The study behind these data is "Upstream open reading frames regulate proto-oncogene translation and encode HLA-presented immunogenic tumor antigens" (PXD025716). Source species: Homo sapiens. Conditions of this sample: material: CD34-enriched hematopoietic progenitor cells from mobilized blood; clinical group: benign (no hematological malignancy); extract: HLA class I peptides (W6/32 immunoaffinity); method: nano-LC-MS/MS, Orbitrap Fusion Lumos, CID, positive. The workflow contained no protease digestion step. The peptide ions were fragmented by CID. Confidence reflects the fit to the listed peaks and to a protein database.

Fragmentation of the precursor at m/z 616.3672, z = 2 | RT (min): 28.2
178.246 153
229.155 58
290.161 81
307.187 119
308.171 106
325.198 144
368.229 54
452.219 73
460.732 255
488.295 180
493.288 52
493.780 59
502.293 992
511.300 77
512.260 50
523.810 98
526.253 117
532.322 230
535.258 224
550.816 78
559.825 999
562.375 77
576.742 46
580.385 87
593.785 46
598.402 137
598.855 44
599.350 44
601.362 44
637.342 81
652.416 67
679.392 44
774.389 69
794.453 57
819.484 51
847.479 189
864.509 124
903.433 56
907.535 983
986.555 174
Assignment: APRPASGPIRPI (confident, 99%)
Modifications: none
Monoisotopic mass: 1230.7197 Da
Share of listed intensity explained: 53%
Bond coverage: 8 of 11
Protein match: Large ribosomal subunit protein eL13 (RPL13, P26373)
Location: 47-58
Species: Homo sapiens
Measured neutral mass: 1230.720 Da
Matched peaks:
ion	m/z
y2	229.155
b3-H2O	307.187
b3-NH3	308.171
b3	325.198
y3-NH3	368.229
b5	493.288
b10-NH3(2+)	493.780
b10(2+)	502.293
y10-NH3(2+)	523.810
y10(2+)	532.322
b11(2+)	550.816
b7	637.342
y6	652.416
a9	819.484
b9	847.479
y9	907.535
b10-NH3	986.555